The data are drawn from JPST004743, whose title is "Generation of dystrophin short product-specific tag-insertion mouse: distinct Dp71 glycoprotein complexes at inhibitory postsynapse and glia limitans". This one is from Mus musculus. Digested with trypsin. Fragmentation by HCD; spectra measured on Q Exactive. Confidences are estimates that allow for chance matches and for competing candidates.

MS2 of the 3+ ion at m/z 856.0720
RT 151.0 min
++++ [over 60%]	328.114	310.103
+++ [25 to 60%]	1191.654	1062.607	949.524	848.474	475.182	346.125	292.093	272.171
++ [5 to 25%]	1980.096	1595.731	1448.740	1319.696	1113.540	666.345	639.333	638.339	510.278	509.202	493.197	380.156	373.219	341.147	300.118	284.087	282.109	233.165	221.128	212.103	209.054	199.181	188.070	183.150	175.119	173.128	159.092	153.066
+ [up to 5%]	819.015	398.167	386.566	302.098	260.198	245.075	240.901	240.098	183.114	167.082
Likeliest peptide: [Formyl]-ESTFLDEGPNEQEITPLQHTPR
Chance of being right: 85%
Also possible: another sequence or form (15%)
Mods: formylation on the N-terminus
Calculated mass: 2565.1983 Da
Precursor mass error: -1.6 ppm
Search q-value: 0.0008
From protein: Microtubule-associated protein 1A (Map1a, Q9QYR6)
Residues: 1698-1719
Precursor neutral mass: 2565.194 Da
Interpreted peaks:
m/z 328.114: b(3)-H2O
m/z 848.474: y(7)
m/z 475.182: b(4)-H2O
m/z 949.524: y(8)
m/z 346.125: b(3)
m/z 272.171: y(2)
m/z 1062.607: y(9)
m/z 1191.654: y(10)
m/z 212.103: internal PN
m/z 373.219: y(3)
m/z 1319.696: y(11)
m/z 175.119: y(1)
m/z 510.278: y(4)
m/z 341.147: internal PNE
m/z 638.339: y(5)
m/z 1448.740: y(12)
m/z 493.197: b(4)
m/z 284.087: internal DEG-H2O
m/z 245.075: b(2)
m/z 302.098: internal DEG
m/z 398.167: internal EGPN